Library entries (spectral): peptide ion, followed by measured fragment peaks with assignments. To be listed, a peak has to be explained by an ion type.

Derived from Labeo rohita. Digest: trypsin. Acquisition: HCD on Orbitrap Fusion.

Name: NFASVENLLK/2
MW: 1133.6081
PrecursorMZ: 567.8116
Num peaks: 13
120.079 54 imm F
129.101 29 y1-H2O
130.085 37 y1-NH3
147.111 100 y1
260.194 72 y2
333.154 22 b3
373.277 83 y3
420.182 24 b4
598.351 22 y5-H2O
616.361 99 y5
630.276 32 b6-H2O
648.293 84 b6
1020.563 95 y9
How sure: near certain

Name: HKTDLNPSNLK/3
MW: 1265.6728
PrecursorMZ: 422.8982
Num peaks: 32
110.070 41 imm H
129.101 32 y1-H2O
130.085 13 y1-NH3
147.112 18 y1
185.090 6 internal PS
202.081 11 internal SN
217.080 4 internal TD
241.620 18 b4++
248.148 4 b2-H2O
260.195 9 y2
266.159 18 b2
279.664 39 y5++
281.122 15 internal NPS-H2O
298.162 4 b5++
299.133 41 internal NPS
346.669 7 b6-NH3++
355.182 4 b6++
357.211 5 y3-NH3
367.202 8 b3
374.237 12 y3
384.221 21 y7-H2O++
412.216 15 internal LNPS
461.269 34 y4
464.221 23 b4-H2O
482.233 30 b4
540.309 7 y5-H2O
558.320 100 y5
567.322 11 a5
577.306 6 b5-H2O
595.315 24 b5
672.360 8 y6
709.356 9 b6
How sure: near certain

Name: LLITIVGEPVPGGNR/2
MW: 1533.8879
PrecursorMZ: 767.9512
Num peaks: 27
102.054 4 imm E
129.101 14 internal VG-CO
157.096 6 internal VG
169.134 4 internal PV-CO
175.118 12 y1
187.142 8 internal IT-CO
197.128 8 internal PV
199.179 23 a2
215.138 17 internal IT
227.174 36 b2
294.179 5 internal PVP
310.210 22 internal LIT-H2O
328.220 13 internal LIT
340.255 11 b3
423.294 42 b4-H2O
427.289 7 internal ITIV
441.303 20 b4
483.226 9 y5-NH3
500.255 32 y5
536.375 13 b5-H2O
696.374 87 y7
825.416 13 y8
882.435 100 y9
981.501 89 y10
1094.585 17 y11
1178.613 8 y12-NH3
1195.629 29 y12
How sure: near certain